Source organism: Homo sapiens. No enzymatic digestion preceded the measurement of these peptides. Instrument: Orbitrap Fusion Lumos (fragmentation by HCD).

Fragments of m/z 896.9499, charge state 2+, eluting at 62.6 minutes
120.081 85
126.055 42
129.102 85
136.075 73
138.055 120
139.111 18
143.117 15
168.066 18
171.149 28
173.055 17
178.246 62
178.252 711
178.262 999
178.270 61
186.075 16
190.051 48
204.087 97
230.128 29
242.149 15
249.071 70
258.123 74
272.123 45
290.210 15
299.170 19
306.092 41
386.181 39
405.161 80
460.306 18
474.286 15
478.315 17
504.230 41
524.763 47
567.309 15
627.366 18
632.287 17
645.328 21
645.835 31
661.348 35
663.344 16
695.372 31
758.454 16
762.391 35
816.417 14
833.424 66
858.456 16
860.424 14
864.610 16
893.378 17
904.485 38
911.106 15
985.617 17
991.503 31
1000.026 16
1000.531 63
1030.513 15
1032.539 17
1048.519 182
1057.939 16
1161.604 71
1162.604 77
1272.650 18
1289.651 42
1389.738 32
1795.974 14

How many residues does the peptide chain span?
The peptide is 17 residues long.

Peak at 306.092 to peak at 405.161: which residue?
The separation is 99.069, consistent with valine (V) at residue mass 99.068.

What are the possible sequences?
AWQKFTASAGIQVVGDD
Confidence: 99%

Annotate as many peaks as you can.
1048.519  b10+
120.081  Imm-F
405.161  y4+
1162.604  b11+ M+1
258.123  b2+
1161.604  b11+
249.071  y2+
833.424  b7+
524.763  b10++
272.123  VGD internal
1289.651  b12+
504.230  y5+
306.092  y3+
386.181  b3+
661.348  b5+
762.391  b6+
991.503  b9+
645.835  b12++ M+1
230.128  a2+
645.328  b12++
299.170  GIQ internal
632.287  y6+
1030.513  b10-H2O+
242.149  AGI internal

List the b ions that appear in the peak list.
b2, b3, b5, b6, b7, b9, b10, b11 and b12.

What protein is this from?
Alpha-enolase (ENO1, P06733), residues 303 to 319.

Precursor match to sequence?
+3.4 ppm, based on a calculated m/z of 896.9469.

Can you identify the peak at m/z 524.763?
m/z 524.763 corresponds to b10++, i.e. the first 10 residues (AWQKFTASAG), charge 2+.